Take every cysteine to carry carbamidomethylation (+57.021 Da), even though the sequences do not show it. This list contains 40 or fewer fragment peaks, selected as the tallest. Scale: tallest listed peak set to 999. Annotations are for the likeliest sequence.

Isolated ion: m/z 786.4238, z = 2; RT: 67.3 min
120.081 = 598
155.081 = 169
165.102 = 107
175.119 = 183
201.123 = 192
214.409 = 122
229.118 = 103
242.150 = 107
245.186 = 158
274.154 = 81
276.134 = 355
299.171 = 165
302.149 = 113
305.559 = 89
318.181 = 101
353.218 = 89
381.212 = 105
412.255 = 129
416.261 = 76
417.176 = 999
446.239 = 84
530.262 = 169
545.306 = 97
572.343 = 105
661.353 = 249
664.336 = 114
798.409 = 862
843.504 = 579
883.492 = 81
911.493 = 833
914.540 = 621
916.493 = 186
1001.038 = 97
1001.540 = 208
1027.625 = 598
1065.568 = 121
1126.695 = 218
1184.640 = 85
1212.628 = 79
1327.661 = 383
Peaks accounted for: {"120.08": "immonium F", "245.19": "y2", "299.17": "IGQ internal", "302.15": "PGF internal", "417.18": "PGFD internal", "530.26": "PGFDL internal", "661.35": "y6", "664.34": "b12++", "798.41": "b7", "883.49": "a8", "911.49": "b8", "1065.57": "b10", "1184.64": "a11", "1212.63": "b11", "1327.66": "b12"}
Candidate: IRIGQDDLPGFDLI
Assignment confidence: 85%
Not ruled out: -
Modifications: none; Molecular formula: C71H114N18O22; Calculated monoisotopic mass: 1570.8355 Da; Precursor mass error: -1.6 ppm; Matched intensity: 51%; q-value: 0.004; Specificity: one end was not made by the enzyme; Order not shown by the fragments: I1-D7, P9-G10

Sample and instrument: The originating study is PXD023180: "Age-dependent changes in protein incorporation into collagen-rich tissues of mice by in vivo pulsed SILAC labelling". organism=Mus musculus. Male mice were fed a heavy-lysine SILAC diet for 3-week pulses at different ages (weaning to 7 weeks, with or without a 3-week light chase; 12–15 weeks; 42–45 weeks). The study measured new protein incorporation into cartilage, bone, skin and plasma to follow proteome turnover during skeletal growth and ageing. Recorded for this sample: treatment: pulsed SILAC heavy lysine diet. The enzyme used for digestion was trypsin. Peptides were fragmented with HCD.